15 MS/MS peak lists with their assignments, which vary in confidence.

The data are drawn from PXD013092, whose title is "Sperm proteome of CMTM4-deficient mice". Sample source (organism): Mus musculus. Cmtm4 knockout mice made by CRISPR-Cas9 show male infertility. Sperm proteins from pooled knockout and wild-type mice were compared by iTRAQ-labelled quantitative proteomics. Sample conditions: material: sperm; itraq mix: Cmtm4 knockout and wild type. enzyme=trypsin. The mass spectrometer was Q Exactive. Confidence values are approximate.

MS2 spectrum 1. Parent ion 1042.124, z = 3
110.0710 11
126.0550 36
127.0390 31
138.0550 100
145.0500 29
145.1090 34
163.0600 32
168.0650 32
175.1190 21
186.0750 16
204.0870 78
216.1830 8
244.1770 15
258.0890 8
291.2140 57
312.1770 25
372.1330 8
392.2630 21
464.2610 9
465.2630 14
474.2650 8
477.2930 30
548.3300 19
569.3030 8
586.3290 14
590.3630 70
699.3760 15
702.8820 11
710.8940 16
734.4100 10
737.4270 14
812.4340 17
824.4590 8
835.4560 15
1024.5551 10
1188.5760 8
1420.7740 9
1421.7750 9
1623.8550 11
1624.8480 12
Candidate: (+144.10)-VIN(+1702.58)DTWAWK(+144.10) as its M+1 isotope
Match probability: 0.90
Chemical formula: C126[13C]6H207N17[15N]2O66
Cleavages seen: 6 of 8
Species: Mus musculus
Ions assigned: 138.0550 = ox HexNAc fragment, 145.1090 = whole tag, 168.0650 = ox HexNAc-2H2O, 186.0750 = ox HexNAc-H2O, 204.0870 = ox HexNAc, 216.1830 = a1, 244.1770 = b1, 291.2140 = y1, 474.2650 = Y0^3, 477.2930 = y2, 548.3300 = y3, 569.3030 = b4-NH3, 586.3290 = b4, 710.8940 = Y0^2, 734.4100 = y4, 812.4340 = Y1^2, 835.4560 = y5, 1420.7740 = Y0, 1421.7750 = Y0+i, 1623.8550 = Y1, 1624.8480 = Y1+i

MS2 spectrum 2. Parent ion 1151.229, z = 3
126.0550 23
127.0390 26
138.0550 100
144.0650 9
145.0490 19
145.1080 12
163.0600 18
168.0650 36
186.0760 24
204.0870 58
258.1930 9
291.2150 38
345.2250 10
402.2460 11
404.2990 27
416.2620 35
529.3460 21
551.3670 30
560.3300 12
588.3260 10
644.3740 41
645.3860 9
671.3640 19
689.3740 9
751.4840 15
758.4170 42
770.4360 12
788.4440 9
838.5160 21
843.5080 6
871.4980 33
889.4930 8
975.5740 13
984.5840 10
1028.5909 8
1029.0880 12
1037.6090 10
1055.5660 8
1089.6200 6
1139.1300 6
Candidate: no confident match

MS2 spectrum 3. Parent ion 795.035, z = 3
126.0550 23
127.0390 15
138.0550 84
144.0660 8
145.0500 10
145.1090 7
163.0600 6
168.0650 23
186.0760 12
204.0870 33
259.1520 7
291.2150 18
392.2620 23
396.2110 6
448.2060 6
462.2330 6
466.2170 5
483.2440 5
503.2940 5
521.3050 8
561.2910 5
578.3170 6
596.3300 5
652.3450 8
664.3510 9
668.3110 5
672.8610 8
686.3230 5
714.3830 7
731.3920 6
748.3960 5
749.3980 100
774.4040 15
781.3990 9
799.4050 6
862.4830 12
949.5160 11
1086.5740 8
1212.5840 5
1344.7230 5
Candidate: (+144.10)-NHSIPMETK(+144.10) plus an N-glycan near 1038 Da; its composition is open
Match probability: 0.90
Ions assigned: 138.0550 = ox HexNAc fragment, 144.0660 = ox HexNAc fragment, 145.1090 = whole tag, 168.0650 = ox HexNAc-2H2O, 186.0760 = ox HexNAc-H2O, 204.0870 = ox HexNAc, 259.1520 = b1, 291.2150 = y1, 392.2620 = y2, 396.2110 = b2, 466.2170 = b3-NH3, 483.2440 = b3, 503.2940 = y3-H2O, 521.3050 = y3, 578.3170 = b4-H2O, 596.3300 = b4, 652.3450 = y4, 672.8610 = Y0^2, 731.3920 = y5-H2O, 749.3980 = y5, 774.4040 = Y1^2, 862.4830 = y6, 949.5160 = y7, 1086.5740 = y8, 1344.7230 = Y0

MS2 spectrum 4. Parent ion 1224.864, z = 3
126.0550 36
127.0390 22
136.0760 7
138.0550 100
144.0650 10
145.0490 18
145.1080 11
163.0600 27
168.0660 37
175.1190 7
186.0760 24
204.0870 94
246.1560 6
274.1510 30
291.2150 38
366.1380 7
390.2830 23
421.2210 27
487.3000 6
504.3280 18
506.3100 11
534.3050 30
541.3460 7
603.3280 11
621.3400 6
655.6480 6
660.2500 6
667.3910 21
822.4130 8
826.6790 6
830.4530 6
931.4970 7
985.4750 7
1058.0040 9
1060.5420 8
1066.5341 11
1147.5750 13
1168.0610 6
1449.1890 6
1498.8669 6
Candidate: (+144.10)-EFLSSN(+1540.53)YSETYYNVK(+144.10)
Match probability: 0.90
Chemical formula: C150[13C]6H238N22[15N]2O76
Cleavages seen: 13 of 14
Species: Mus musculus
Ions assigned: 136.0760 = imm Y, 138.0550 = ox HexNAc fragment, 144.0650 = ox HexNAc fragment, 145.1080 = whole tag, 168.0660 = ox HexNAc-2H2O, 186.0760 = ox HexNAc-H2O, 204.0870 = ox HexNAc, 246.1560 = a1, 274.1510 = b1, 291.2150 = y1, 366.1380 = ox HexHexNAc, 390.2830 = y2, 421.2210 = b2, 487.3000 = y3-NH3, 504.3280 = y3, 506.3100 = a3, 534.3050 = b3, 603.3280 = b4-H2O, 621.3400 = b4, 667.3910 = y4, 822.4130 = b6, 830.4530 = y5, 931.4970 = y6, 985.4750 = b7, 1060.5420 = y7, 1066.5341 = Y0^2, 1147.5750 = y8, 1168.0610 = Y1^2

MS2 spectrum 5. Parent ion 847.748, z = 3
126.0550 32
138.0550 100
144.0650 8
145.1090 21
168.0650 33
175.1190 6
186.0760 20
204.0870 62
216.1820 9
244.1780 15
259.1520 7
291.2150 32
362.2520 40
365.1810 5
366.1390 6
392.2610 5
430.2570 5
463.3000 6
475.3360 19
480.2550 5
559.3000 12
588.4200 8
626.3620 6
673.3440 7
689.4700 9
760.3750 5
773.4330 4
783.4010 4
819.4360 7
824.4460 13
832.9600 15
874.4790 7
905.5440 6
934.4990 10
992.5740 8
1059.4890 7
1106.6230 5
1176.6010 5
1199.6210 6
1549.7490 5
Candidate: (+144.10)-VWENSSETLIAK(+144.10) plus an N-glycan near 876 Da; its composition is open
Match probability: 0.90
Ions assigned: 138.0550 = ox HexNAc fragment, 144.0650 = ox HexNAc fragment, 145.1090 = whole tag, 168.0650 = ox HexNAc-2H2O, 186.0760 = ox HexNAc-H2O, 204.0870 = ox HexNAc, 216.1820 = a1, 244.1780 = b1, 291.2150 = y1, 362.2520 = y2, 366.1390 = ox HexHexNAc, 430.2570 = b2, 475.3360 = y3, 559.3000 = b3, 588.4200 = y4, 673.3440 = b4, 689.4700 = y5, 760.3750 = b5, 832.9600 = Y0^2, 905.5440 = y7, 934.4990 = Y1^2, 992.5740 = y8, 1059.4890 = b8-H2O, 1106.6230 = y9

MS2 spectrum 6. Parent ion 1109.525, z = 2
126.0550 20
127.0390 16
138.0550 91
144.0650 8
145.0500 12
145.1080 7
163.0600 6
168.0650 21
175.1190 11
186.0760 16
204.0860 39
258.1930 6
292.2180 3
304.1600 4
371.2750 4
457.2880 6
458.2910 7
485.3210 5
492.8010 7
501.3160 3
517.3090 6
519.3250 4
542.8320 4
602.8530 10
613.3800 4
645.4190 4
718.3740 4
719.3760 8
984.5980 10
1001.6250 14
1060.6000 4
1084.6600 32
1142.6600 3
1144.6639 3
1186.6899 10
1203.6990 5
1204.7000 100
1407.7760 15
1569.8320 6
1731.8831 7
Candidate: (+144.10)-LLN(+1216.42)QTLR
Match probability: 0.90
Chemical formula: C87[13C]3H156N15[15N]O47
Cleavages seen: 5 of 6
Species: Mus musculus
Ions assigned: 138.0550 = ox HexNAc fragment, 144.0650 = ox HexNAc fragment, 145.1080 = whole tag, 168.0650 = ox HexNAc-2H2O, 175.1190 = y1, 186.0760 = ox HexNAc-H2O, 204.0860 = ox HexNAc, 258.1930 = b1, 371.2750 = b2, 485.3210 = b3, 501.3160 = Y0^2, 517.3090 = y4, 602.8530 = Y1^2, 613.3800 = b4, 1001.6250 = Y0, 1204.7000 = Y1, 1407.7760 = Y2, 1569.8320 = Y3, 1731.8831 = Y4

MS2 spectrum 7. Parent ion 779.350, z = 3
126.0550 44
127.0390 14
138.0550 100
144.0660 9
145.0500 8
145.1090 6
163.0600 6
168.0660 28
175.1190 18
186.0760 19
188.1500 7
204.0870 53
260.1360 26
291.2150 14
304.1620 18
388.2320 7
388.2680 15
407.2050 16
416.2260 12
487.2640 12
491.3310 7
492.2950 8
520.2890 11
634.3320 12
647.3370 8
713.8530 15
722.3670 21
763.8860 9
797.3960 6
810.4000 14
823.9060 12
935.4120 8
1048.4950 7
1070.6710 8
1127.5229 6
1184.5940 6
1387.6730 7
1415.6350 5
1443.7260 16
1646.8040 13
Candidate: (+144.10)-DFLN(+892.32)YTLEER
Match probability: 0.90
Chemical formula: C96[13C]3H154N17[15N]O46
Cleavages seen: 7 of 9
Species: Mus musculus
Ions assigned: 138.0550 = ox HexNAc fragment, 144.0660 = ox HexNAc fragment, 145.1090 = whole tag, 168.0660 = ox HexNAc-2H2O, 175.1190 = y1, 186.0760 = ox HexNAc-H2O, 204.0870 = ox HexNAc, 260.1360 = b1, 304.1620 = y2, 407.2050 = b2, 492.2950 = a3, 520.2890 = b3, 634.3320 = b4, 647.3370 = y5, 722.3670 = Y0^2, 797.3960 = b5, 810.4000 = y6, 823.9060 = Y1^2, 1184.5940 = y9, 1443.7260 = Y0, 1646.8040 = Y1

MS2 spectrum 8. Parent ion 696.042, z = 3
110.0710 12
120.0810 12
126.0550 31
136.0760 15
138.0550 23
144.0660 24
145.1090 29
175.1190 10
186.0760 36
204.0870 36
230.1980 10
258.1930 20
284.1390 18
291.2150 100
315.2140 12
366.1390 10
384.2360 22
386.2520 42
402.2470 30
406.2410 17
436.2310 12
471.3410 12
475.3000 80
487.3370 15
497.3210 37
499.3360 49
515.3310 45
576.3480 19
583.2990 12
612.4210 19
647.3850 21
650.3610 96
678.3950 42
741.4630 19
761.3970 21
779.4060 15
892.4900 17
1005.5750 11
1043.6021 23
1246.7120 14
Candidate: no confident match

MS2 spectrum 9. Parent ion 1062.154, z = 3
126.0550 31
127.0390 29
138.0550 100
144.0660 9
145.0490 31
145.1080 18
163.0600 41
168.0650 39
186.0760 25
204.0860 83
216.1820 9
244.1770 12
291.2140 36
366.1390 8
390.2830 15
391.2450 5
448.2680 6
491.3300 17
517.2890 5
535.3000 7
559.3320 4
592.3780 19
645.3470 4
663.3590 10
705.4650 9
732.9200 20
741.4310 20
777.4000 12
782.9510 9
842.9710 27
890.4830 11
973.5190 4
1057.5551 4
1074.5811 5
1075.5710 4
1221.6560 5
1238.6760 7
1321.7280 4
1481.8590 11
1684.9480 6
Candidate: (+144.10)-VFGSQN(+1702.58)LTTVK(+144.10)
Match probability: 0.90
Chemical formula: C125[13C]6H218N18[15N]2O69
Cleavages seen: 10 of 10
Species: Mus musculus
Ions assigned: 138.0550 = ox HexNAc fragment, 144.0660 = ox HexNAc fragment, 145.1080 = whole tag, 168.0650 = ox HexNAc-2H2O, 186.0760 = ox HexNAc-H2O, 204.0860 = ox HexNAc, 216.1820 = a1, 244.1770 = b1, 291.2140 = y1, 366.1390 = ox HexHexNAc, 390.2830 = y2, 391.2450 = b2, 448.2680 = b3, 491.3300 = y3, 517.2890 = b4-H2O, 535.3000 = b4, 592.3780 = y4, 645.3470 = b5-H2O, 663.3590 = b5, 705.4650 = y5, 741.4310 = Y0^2, 777.4000 = b6, 842.9710 = Y1^2, 890.4830 = b7, 973.5190 = b8-H2O, 1221.6560 = y10-NH3, 1238.6760 = y10, 1481.8590 = Y0, 1684.9480 = Y1

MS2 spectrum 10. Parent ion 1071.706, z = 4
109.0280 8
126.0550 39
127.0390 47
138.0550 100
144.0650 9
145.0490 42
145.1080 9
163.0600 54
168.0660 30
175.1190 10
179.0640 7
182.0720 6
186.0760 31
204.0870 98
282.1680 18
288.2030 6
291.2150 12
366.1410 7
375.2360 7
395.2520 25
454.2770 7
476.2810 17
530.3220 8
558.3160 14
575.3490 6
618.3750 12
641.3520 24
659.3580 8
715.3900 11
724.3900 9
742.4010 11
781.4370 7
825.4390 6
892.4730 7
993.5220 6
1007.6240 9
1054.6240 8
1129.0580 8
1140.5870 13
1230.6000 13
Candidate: (+144.10)-HLYTTTGGETDFTN(+2026.69)VTSLR
Match probability: 0.90
Chemical formula: C171[13C]3H279N28[15N]O94
Cleavages seen: 9 of 18
Species: Mus musculus
Ions assigned: 138.0550 = ox HexNAc fragment, 144.0650 = ox HexNAc fragment, 145.1080 = whole tag, 168.0660 = ox HexNAc-2H2O, 175.1190 = y1, 186.0760 = ox HexNAc-H2O, 204.0870 = ox HexNAc, 282.1680 = b1, 288.2030 = y2, 366.1410 = ox HexHexNAc, 375.2360 = y3, 395.2520 = b2, 476.2810 = y4, 530.3220 = a3, 558.3160 = b3, 575.3490 = y5, 641.3520 = b4-H2O, 659.3580 = b4, 742.4010 = b5-H2O, 1129.0580 = Y0^2, 1230.6000 = Y1^2

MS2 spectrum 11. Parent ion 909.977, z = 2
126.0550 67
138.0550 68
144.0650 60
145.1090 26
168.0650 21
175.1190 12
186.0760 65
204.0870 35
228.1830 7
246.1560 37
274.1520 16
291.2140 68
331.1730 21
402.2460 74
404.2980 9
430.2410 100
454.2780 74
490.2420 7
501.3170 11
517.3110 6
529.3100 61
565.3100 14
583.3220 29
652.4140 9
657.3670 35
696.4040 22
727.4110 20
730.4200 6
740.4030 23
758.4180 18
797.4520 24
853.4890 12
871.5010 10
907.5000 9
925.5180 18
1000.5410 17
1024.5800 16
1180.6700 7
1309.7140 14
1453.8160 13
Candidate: (+144.10)-EGVVQT(+365.13)LEYK(+144.10)
Match probability: 0.90
Chemical formula: C74[13C]6H131N15[15N]2O30
Cleavages seen: 9 of 9
Species: Mus musculus
Ions assigned: 138.0550 = ox HexNAc fragment, 144.0650 = ox HexNAc fragment, 145.1090 = whole tag, 168.0650 = ox HexNAc-2H2O, 186.0760 = ox HexNAc-H2O, 204.0870 = ox HexNAc, 246.1560 = a1, 274.1520 = b1, 291.2140 = y1, 331.1730 = b2, 402.2460 = a3, 430.2410 = b3, 454.2780 = y2, 501.3170 = a4, 529.3100 = b4, 565.3100 = y3-H2O, 583.3220 = y3, 657.3670 = b5, 696.4040 = y4, 727.4110 = Y0^2, 730.4200 = a6, 740.4030 = b6-H2O, 758.4180 = b6, 797.4520 = y5, 853.4890 = b7-H2O, 871.5010 = b7, 907.5000 = y6-H2O, 925.5180 = y6, 1000.5410 = b8, 1024.5800 = y7, 1180.6700 = y9, 1453.8160 = Y0

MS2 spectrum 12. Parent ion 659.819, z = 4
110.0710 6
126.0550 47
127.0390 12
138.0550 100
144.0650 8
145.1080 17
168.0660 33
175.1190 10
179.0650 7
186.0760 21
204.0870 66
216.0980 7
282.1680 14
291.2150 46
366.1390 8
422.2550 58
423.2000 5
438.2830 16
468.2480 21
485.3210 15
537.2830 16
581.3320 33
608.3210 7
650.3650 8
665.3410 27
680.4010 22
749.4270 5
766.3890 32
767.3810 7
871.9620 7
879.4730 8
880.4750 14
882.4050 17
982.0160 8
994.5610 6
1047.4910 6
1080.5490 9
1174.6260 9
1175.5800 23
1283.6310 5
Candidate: (+144.10)-HWLVSNITGADMK(+144.10) with an N-glycan of about 876 Da, composition not settled
Match probability: 0.90
Ions assigned: 110.0710 = imm H, 138.0550 = ox HexNAc fragment, 144.0650 = ox HexNAc fragment, 145.1080 = whole tag, 168.0660 = ox HexNAc-2H2O, 186.0760 = ox HexNAc-H2O, 204.0870 = ox HexNAc, 282.1680 = b1, 291.2150 = y1, 366.1390 = ox HexHexNAc, 422.2550 = y2, 468.2480 = b2, 537.2830 = y3, 581.3320 = b3, 608.3210 = y4, 665.3410 = y5, 680.4010 = b4, 749.4270 = b5-H2O, 766.3890 = y6, 879.4730 = y7, 880.4750 = Y0^2, 982.0160 = Y1^2, 994.5610 = b7, 1080.5490 = y9

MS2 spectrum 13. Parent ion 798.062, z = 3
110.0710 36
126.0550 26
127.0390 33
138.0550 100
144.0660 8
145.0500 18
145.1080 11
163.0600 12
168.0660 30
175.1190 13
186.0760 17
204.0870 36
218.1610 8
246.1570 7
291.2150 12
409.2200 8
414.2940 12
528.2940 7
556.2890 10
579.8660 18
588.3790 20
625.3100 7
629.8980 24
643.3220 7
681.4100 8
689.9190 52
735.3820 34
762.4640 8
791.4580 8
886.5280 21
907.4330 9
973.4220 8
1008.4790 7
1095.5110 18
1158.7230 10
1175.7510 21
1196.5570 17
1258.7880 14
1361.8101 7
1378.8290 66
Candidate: (+144.10)-LRPLFN(+1216.42)K(+144.10)
Match probability: 0.90
Chemical formula: C96[13C]6H170N16[15N]2O46
Cleavages seen: 2 of 6
Species: Mus musculus
Ions assigned: 138.0550 = ox HexNAc fragment, 144.0660 = ox HexNAc fragment, 145.1080 = whole tag, 168.0660 = ox HexNAc-2H2O, 186.0760 = ox HexNAc-H2O, 204.0870 = ox HexNAc, 291.2150 = y1, 414.2940 = b2, 588.3790 = Y0^2, 689.9190 = Y1^2, 762.4640 = y5, 791.4580 = Y2^2, 1175.7510 = Y0, 1378.8290 = Y1

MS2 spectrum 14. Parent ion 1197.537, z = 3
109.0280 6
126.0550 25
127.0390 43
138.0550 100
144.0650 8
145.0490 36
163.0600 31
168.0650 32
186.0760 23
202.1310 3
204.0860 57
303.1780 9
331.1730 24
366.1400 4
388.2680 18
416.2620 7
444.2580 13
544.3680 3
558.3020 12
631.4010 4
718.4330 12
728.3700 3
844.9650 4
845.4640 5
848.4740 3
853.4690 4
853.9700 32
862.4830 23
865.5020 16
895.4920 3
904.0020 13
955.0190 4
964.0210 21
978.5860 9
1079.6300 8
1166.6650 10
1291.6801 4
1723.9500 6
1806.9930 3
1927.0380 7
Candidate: (+144.10)-GELN(+1864.63)STLFSSRPK(+144.10) as its M+2 isotope
Match probability: 0.90
Chemical formula: C140[13C]6H242N22[15N]2O78
Cleavages seen: 11 of 12
Species: Mus musculus
Ions assigned: 138.0550 = ox HexNAc fragment, 144.0650 = ox HexNAc fragment, 168.0650 = ox HexNAc-2H2O, 186.0760 = ox HexNAc-H2O, 202.1310 = b1, 204.0860 = ox HexNAc, 303.1780 = a2, 331.1730 = b2, 366.1400 = ox HexHexNAc, 388.2680 = y2, 416.2620 = a3, 444.2580 = b3, 544.3680 = y3, 558.3020 = b4, 631.4010 = y4, 718.4330 = y5, 728.3700 = b6-H2O, 848.4740 = y6-NH3, 862.4830 = Y0^2, 865.5020 = y6, 964.0210 = Y1^2, 978.5860 = y7, 1079.6300 = y8, 1166.6650 = y9, 1723.9500 = Y0, 1927.0380 = Y1

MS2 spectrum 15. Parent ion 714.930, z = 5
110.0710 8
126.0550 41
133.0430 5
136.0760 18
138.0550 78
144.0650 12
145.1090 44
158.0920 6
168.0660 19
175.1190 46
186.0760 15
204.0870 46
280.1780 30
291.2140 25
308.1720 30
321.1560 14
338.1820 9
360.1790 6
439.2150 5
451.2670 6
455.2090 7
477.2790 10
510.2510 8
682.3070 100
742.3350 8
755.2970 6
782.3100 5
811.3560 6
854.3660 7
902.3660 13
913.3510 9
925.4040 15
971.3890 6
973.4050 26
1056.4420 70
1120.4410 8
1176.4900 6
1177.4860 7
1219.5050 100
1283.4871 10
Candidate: not identified